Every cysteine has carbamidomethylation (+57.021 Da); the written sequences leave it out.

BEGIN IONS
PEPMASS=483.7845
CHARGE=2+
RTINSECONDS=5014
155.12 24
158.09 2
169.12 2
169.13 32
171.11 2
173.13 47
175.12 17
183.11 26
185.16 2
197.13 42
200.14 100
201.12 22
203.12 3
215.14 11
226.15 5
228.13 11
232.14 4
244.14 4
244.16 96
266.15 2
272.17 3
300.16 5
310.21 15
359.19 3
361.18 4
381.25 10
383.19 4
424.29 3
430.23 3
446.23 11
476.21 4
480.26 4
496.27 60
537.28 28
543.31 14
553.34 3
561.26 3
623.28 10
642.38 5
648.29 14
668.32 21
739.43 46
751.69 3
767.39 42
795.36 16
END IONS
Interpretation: NIPVLADPK - 0.99
Formula: C44H75N11O13; Calculated mass: 965.5546 Da; Error: -0.1 ppm; Intensity explained: 47%; Backbone bonds with an ion: 6 of 8; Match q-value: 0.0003; From protein: Bifunctional protein HldE (hldE, Q9HUG9); Observed mass: 965.554 Da
Peak assignments:
200.14: a2
226.15: y2-H2O
228.13: b2
244.16: y2
300.16: internal LAD
310.21: internal IPV
359.19: y3
381.25: internal PVLA
430.23: y4
496.27: internal PVLAD
543.31: y5
642.38: y6
739.43: y7

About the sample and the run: Organism: Pseudomonas aeruginosa PAO1. Sample conditions: material: cells; medium: M9 minimal medium; time: 16 h (mid-log phase). The protein sample was treated with trypsin for digestion. The experiment used Q Exactive as its mass spectrometer.